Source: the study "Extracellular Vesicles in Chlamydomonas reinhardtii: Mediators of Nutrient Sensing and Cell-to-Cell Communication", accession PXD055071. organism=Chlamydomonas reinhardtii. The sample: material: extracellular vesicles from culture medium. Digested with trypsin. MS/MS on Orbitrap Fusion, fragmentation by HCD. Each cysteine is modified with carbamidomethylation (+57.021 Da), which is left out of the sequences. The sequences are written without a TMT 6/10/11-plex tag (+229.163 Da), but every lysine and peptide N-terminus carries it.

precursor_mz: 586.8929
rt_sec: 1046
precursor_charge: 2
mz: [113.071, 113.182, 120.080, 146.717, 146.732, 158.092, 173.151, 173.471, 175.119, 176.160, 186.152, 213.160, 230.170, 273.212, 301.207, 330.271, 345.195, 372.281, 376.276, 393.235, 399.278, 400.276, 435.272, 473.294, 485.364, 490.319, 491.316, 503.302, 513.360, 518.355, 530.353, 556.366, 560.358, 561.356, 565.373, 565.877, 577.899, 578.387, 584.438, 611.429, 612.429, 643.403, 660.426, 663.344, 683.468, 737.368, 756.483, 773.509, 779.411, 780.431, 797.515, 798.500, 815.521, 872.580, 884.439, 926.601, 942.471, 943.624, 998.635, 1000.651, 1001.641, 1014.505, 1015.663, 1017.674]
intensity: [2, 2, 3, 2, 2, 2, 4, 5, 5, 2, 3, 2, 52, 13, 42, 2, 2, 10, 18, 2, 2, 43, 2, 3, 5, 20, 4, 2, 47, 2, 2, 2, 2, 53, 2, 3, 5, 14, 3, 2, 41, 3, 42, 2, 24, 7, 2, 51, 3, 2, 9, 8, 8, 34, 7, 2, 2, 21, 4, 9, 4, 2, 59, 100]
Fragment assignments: 376.276: y_1, 490.319: y_2, 561.356: y_3, 660.426: y_4, 773.509: y_5, 872.580: y_6, 301.207: b_1, 400.276: b_2, 513.360: b_3, 612.429: b_4, 683.468: b_5, 797.515: b_6, 473.294: y_2-NH3, 643.403: y_4-NH3, 756.483: y_5-NH3, 273.212: a_1, 372.281: a_2, 485.364: a_3, 584.438: a_4, 213.160: internal VL, 230.170: cleaved tag
Peptide candidates:
  AVLVANK: 0.50
  AVIVANK: 0.50
The sequence fits with Ile and with Leu.